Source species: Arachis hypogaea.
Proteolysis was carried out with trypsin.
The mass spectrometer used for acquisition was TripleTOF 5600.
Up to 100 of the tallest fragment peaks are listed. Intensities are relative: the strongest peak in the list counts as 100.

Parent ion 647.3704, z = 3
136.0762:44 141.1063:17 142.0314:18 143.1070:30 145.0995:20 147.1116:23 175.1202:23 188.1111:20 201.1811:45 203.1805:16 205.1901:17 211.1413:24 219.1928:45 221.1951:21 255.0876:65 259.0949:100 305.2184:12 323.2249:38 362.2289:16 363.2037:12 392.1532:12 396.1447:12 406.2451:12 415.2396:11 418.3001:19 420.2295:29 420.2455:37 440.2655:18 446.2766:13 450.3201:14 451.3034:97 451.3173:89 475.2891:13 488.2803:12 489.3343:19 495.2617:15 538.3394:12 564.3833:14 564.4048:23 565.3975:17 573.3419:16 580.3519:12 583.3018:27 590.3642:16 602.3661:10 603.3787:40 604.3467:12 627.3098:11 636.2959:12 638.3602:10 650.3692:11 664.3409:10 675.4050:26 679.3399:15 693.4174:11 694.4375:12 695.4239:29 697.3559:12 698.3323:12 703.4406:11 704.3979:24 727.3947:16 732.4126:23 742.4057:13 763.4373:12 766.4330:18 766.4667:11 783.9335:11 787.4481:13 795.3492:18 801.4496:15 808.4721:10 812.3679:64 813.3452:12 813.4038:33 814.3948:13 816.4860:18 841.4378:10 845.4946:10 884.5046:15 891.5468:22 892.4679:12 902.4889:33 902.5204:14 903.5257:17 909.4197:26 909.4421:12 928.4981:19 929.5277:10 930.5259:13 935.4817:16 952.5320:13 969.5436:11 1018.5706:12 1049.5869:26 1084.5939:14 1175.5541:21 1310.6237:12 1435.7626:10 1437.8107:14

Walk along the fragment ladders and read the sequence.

Precursor record: m/z 647.3704 | charge 3+ | neutral mass 1939.089 Da.

y series, C-terminal end first, starting from the mass of water plus a proton (19.018):
y1 451.3173: +432.2995 = K(+304.21)
y2 564.4048: +113.0875 = L/I
y? 891.5468: +327.1420 = a gap of unknown composition
Remainder from the last y ion to MH+: 1048.55 = a gap of unknown composition

b series, N-terminal residue first, counted from a proton (1.007):
b1 418.3001: +417.2928 = L/I with the terminal +304.21
b2 489.3343: +71.0342 = A
b3 603.3787: +114.0444 = N
b4 732.4126: +129.0339 = E
b5 845.4946: +113.0820 = L/I
b6 902.5204: +57.0258 = G
b7 1049.5869: +147.0665 = F

From these steps alone: (itraq8)-LANELGF[327.1420 Da]LK(itraq8). Any L could be I.

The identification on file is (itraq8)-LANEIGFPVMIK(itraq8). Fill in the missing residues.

Gap 327.1420 -> PVM (327.162)
Calculated mass 1939.143 Da; observed 1939.089 Da.

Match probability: 0.99
Identified fragments: 451.32 y1, 564.40 y2, 695.42 y3, 891.55 y5, 446.28 y5^2, 418.30 b1, 489.33 b2, 603.38 b3, 732.41 b4, 845.49 b5, 902.52 b6, 1049.59 b7, 884.50 b6-H2O